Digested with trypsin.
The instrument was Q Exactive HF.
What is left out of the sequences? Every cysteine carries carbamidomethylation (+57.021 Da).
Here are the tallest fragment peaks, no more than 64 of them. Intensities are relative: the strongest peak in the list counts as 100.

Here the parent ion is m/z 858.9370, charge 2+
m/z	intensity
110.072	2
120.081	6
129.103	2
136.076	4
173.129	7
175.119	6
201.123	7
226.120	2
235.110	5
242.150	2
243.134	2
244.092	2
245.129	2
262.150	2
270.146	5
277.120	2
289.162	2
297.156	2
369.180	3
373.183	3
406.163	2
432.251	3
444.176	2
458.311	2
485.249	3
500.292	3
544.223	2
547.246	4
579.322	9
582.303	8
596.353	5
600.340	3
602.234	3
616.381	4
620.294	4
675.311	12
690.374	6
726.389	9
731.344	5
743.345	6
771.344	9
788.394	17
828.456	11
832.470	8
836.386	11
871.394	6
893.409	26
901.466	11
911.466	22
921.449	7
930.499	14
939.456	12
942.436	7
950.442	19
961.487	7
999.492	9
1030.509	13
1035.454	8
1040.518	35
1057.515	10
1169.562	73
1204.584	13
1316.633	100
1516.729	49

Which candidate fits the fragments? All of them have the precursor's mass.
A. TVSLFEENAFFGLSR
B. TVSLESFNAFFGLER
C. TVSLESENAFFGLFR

Answer: A, TVSLFEENAFFGLSR.

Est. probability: 0.99
What each peak is: 1316.63: y11 | 1169.56: y10 | 1516.73: y13 | 1040.52: y9 | 911.47: y8 | 788.39: b7-H2O | 726.39: y6 | 579.32: y5 | 201.12: b2 | 173.13: a2 | 120.08: F immonium | 175.12: y1 | 270.15: b3-H2O | 432.25: y4 | 262.15: y2 | 406.16: FEE internal | 245.13: y2-NH3 | 277.12: FE internal | 244.09: EN internal